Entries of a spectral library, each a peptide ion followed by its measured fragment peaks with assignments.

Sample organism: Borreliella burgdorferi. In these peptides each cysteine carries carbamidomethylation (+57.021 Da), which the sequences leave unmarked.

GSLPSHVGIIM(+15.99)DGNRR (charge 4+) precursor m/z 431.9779
492.274 : 100% (y9-CH4SO^2+)
541.808 : 89% (y10-CH4SO^2+)
524.273 : 85% (y9^2+)
573.807 : 74% (y10^2+)
251.646 : 64% (y4^2+)
653.854 : 55% (y12-CH4SO^2+)
110.071 : 50% (immonium H)
428.560 : 49% (y11^3+)
489.922 : 41% (y13^3+)
685.853 : 40% (y12^2+)
786.400 : 38%
407.227 : 38% (y7-CH4SO^2+)
129.102 : 33% (int. VG-CO)
225.099 : 31% (int. SH)
468.589 : 30%
610.337 : 29% (y11-CH4SO^2+)
322.152 : 26% (int. PSH)
173.129 : 26%
240.135 : 24% (b3-H2O)
457.571 : 24% (y12^3+)
434.236 : 23%
209.140 : 20% (int. HV-CO)
502.286 : 20% (y4)
642.337 : 19% (y11^2+)
175.119 : 19% (y1)
117.066 : 18% (a2)
304.141 : 17% (int. PSH-H2O)
436.239 : 17%
237.135 : 15% (int. HV)
145.061 : 15% (b2)
257.161 : 13%
157.097 : 13% (int. VG)
212.140 : 11%
324.167 : 10% (int. SHV)
683.325 : 10%
421.221 : 10% (int. PSHV)
226.155 : 10%
143.118 : 10%
702.379 : 10% (y13-CH4SO^2+)
591.326 : 10% (int. PSHVGI)
600.286 : 9% (y5-NH3)
127.050 : 9% (b2-H2O)
147.113 : 8%
734.377 : 8% (y13^2+)
352.163 : 8%
463.763 : 8%
483.918 : 7%
130.087 : 7%
325.157 : 7%
644.849 : 7%
185.092 : 7% (int. PS)
450.896 : 7%
720.345 : 7%
676.848 : 7% (y12-H2O^2+)
645.342 : 6%
747.322 : 6% (y6-NH3)
393.225 : 6%
439.220 : 6% (y7^2+)
796.411 : 6%
478.243 : 6% (int. PSHVG)
451.567 : 6%
485.259 : 6% (y4-NH3)
197.104 : 5% (int. SH-CO)
422.890 : 5%
Confidence: firm

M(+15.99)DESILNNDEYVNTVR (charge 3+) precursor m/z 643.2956
129.102 : 100%
751.411 : 94% (y6)
588.348 : 93% (y5)
489.279 : 82% (y4)
136.076 : 82% (immonium Y)
880.453 : 67% (y7)
120.081 : 50%
626.315 : 45%
175.119 : 43% (y1)
392.113 : 43% (b3)
147.113 : 39%
574.218 : 35% (b5-H2O)
461.134 : 35% (b4-H2O)
852.476 : 35%
995.480 : 33% (y8)
298.119 : 31%
147.779 : 30%
263.070 : 27% (b2)
312.156 : 26%
851.471 : 23%
201.123 : 23% (int. SI)
987.532 : 23%
479.144 : 23% (b4)
226.119 : 23%
440.215 : 22%
874.448 : 22%
110.071 : 22%
130.086 : 22%
569.259 : 19%
873.444 : 18%
228.134 : 18% (int. LN)
688.400 : 18%
169.061 : 17%
862.443 : 17% (y7-H2O)
375.237 : 16% (y3)
564.234 : 16% (a5)
986.529 : 16%
286.104 : 16%
173.128 : 15% (int. SI-CO)
215.139 : 15%
129.066 : 15%
199.071 : 15% (b2-CH4SO)
297.192 : 15%
1109.523 : 14% (y9)
147.788 : 14%
258.109 : 14%
147.760 : 14%
143.118 : 14%
760.358 : 13%
592.227 : 13% (b5)
230.077 : 13% (int. ND)
625.297 : 13%
258.145 : 13%
687.402 : 13%
183.149 : 11%
213.088 : 11%
145.097 : 11%
199.180 : 11%
260.197 : 11%
978.474 : 11%
645.334 : 11%
1082.565 : 11%
229.118 : 11%
197.129 : 10%
Confidence: firm

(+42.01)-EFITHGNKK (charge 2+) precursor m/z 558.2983
797.463 : 100% (y7)
144.078 : 94%
291.148 : 88%
120.082 : 74% (immonium F)
234.126 : 55%
129.103 : 53% (y1-H2O)
809.463 : 47%
86.097 : 35% (immonium L/I)
684.378 : 33% (y6)
319.143 : 26%
246.126 : 25%
376.190 : 25%
696.378 : 24%
569.350 : 24%
275.210 : 23% (y2)
944.532 : 22% (y8)
87.056 : 21% (immonium N)
262.121 : 19%
276.173 : 18%
84.082 : 16% (immonium K-NH3)
147.114 : 14% (y1)
535.793 : 12%
422.280 : 11%
130.087 : 10% (y1-NH3)
189.104 : 10%
478.770 : 9%
547.257 : 8%
495.265 : 8%
263.105 : 7%
581.350 : 7%
274.121 : 6%
523.260 : 6%
211.146 : 6%
132.082 : 6%
513.281 : 5%
229.120 : 5%
233.167 : 5%
217.099 : 5%
215.141 : 4%
325.235 : 4%
669.369 : 4%
490.235 : 4%
502.234 : 4%
243.136 : 4%
956.534 : 4%
267.152 : 4%
287.211 : 4%
388.191 : 4%
101.072 : 4%
178.213 : 4%
410.174 : 4% (int. THGN)
434.281 : 4%
201.125 : 4%
116.083 : 4%
84.045 : 4% (immonium E-H2O)
257.199 : 3% (y2-H2O)
717.395 : 3%
102.056 : 3% (immonium E)
454.278 : 3%
295.147 : 3%
144.071 : 3%
651.357 : 3%
291.128 : 3% (a2)
779.451 : 3% (y7-H2O)
Confidence: firm

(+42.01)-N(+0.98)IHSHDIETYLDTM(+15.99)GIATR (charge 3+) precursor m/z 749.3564
816.422 : 100% (y8-CH4SO)
880.421 : 97% (y8)
136.076 : 88% (immonium Y)
129.102 : 84%
536.745 : 83% (b9-H2O^2+)
517.310 : 69% (y5)
747.318 : 63% (b6)
495.228 : 61% (b4)
374.163 : 57% (b6^2+)
929.507 : 55% (y9-CH4SO)
993.504 : 53% (y9)
1072.482 : 47% (b9-H2O)
701.396 : 46% (y7-CH4SO)
347.204 : 43% (y3)
545.750 : 42% (b9^2+)
765.394 : 42% (y7)
989.446 : 41% (b8)
860.404 : 33% (b7)
416.707 : 26%
226.119 : 24%
110.071 : 24% (immonium H)
664.345 : 23% (y6)
430.705 : 22% (b7^2+)
357.214 : 22%
1090.491 : 22% (b9)
175.119 : 22% (y1)
244.129 : 20%
600.348 : 20% (y6-CH4SO)
1092.569 : 20% (y10-CH4SO)
229.118 : 20% (int. DI)
408.199 : 19% (b3)
120.081 : 18%
1235.548 : 18% (b10-H2O)
908.432 : 18%
237.123 : 17%
862.409 : 17% (y8-H2O)
1156.572 : 17% (y10)
158.056 : 16%
147.113 : 16%
1193.613 : 15% (y11-CH4SO)
209.092 : 14%
823.440 : 14%
798.412 : 12%
199.181 : 12%
1279.722 : 12%
216.098 : 12%
604.282 : 11%
741.341 : 11% (b12^2+)
339.203 : 11%
1257.615 : 11% (y11)
342.202 : 11%
259.141 : 11% (y2-NH3)
276.168 : 11% (y2)
1037.531 : 11%
704.312 : 10%
249.160 : 10%
225.098 : 10% (int. HS)
244.166 : 10%
217.082 : 10% (int. DT)
213.087 : 10%
1033.068 : 10%
613.284 : 10%
201.123 : 9% (int. DI-CO)
730.294 : 9% (b6-NH3)
Confidence: good